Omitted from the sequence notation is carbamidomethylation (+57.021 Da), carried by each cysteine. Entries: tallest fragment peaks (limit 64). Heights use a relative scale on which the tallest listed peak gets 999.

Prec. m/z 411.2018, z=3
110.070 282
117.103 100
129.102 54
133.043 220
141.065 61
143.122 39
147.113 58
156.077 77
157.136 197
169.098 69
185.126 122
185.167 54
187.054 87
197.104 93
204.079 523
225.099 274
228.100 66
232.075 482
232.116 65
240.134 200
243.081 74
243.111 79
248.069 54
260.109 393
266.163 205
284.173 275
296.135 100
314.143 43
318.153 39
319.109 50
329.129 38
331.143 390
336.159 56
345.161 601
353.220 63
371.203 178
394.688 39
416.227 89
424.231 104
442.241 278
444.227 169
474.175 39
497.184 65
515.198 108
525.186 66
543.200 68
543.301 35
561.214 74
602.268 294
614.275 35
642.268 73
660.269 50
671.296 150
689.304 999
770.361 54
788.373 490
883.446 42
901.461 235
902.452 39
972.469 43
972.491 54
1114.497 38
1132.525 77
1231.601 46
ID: VCALVSCASHK
Confidence: 99%
Mods: only the fixed ones
Formula: C50H86N16O16S2
Explained intensity: 77%
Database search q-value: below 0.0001
Order not fixed by the main ion series: none
Peaks accounted for:
110.070  immonium H
129.102  y1-H2O
133.043  immonium C(cam)
147.113  y1
197.104  int(SH-CO)
204.079  int(CA-CO)
225.099  int(SH)
232.075  int(CA)
232.116  a2
248.069  int(SC)
260.109  b2
266.163  y2-H2O
284.173  y2
296.135  int(ASH)
319.109  int(SCA)
331.143  b3
345.161  y6++
371.203  y3
394.688  y7++
424.231  y4-H2O
442.241  y4
444.227  b4
543.301  b5
602.268  y5
671.296  y6-H2O
689.304  y6
770.361  y7-H2O
788.373  y7
883.446  y8-H2O
901.461  y8
972.491  y9
1114.497  y10-H2O
1132.525  y10

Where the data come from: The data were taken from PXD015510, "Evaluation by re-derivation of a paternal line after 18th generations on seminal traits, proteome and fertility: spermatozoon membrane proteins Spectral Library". The sample was obtained from Oryctolagus cuniculus cuniculus. Sample conditions: strain: paternal line R; material: spermatozoa. The digesting enzyme was trypsin. Instrument = TripleTOF 5600.